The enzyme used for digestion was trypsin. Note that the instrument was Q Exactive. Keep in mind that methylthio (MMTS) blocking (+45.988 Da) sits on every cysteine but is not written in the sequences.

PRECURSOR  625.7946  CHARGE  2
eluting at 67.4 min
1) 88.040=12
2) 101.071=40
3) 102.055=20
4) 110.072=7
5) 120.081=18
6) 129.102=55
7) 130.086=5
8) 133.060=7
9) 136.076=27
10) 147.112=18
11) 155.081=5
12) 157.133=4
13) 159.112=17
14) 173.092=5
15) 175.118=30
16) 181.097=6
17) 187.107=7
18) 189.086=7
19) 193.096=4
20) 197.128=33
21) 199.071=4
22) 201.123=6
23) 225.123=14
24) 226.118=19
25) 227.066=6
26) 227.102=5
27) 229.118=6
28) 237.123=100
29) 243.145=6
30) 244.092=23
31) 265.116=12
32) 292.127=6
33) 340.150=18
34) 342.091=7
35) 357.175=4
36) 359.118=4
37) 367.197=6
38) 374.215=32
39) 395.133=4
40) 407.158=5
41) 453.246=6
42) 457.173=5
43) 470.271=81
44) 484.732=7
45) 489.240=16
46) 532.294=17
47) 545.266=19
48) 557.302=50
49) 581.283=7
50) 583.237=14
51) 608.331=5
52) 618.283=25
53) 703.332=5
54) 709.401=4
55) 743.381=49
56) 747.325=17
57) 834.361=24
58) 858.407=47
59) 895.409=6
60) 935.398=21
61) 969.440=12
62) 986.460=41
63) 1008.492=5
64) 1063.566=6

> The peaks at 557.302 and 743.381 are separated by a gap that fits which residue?
Spacing 186.079 -> tryptophan (W), residue mass 186.079.

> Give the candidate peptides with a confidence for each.
TYQDWSPPTR [0.99]

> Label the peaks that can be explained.
88.04 is immonium D, 101.07 is immonium Q, 136.08 is immonium Y, 175.12 is y1, 237.12 is a2, 244.09 is internal-QD, 265.12 is b2, 292.13 is internal-YQ, 453.25 is y4-NH3, 470.27 is y4, 484.73 is y8-H2O^2, 557.30 is y5, 743.38 is y6, 858.41 is y7, 969.44 is y8-NH3, 986.46 is y8

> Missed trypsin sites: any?
Count: 0.

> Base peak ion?
The signal at m/z 237.123 corresponds to a2, namely the first 2 residues (TY), charge 1+, minus CO.